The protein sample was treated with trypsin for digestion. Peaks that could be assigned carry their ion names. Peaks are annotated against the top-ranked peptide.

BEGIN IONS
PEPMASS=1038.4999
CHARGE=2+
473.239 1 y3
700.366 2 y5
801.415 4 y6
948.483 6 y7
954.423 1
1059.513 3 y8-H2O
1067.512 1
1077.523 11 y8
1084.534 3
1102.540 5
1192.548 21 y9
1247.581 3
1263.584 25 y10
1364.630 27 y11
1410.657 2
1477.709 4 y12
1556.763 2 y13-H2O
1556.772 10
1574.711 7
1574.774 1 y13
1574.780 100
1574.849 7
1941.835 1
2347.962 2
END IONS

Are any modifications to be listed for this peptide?
No, nothing to report.

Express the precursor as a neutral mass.
Neutral mass = 2 × (m/z − 1.00728) = 2074.985 Da.

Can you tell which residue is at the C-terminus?
The residue is lysine (K).

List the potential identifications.
VESGEPLTADEFTNIYYK - 99%

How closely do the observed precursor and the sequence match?
Against the calculated m/z of 1038.4940, the error is +5.6 ppm.

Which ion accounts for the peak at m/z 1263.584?
What appears at m/z 1263.584 is y10, namely the last 10 residues (ADEFTNIYYK), charge 1+.

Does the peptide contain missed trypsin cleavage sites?
Missed cleavages: none.

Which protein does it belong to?
Oligopeptidase F (CD630_32690, Q180B4), residues 470 to 487.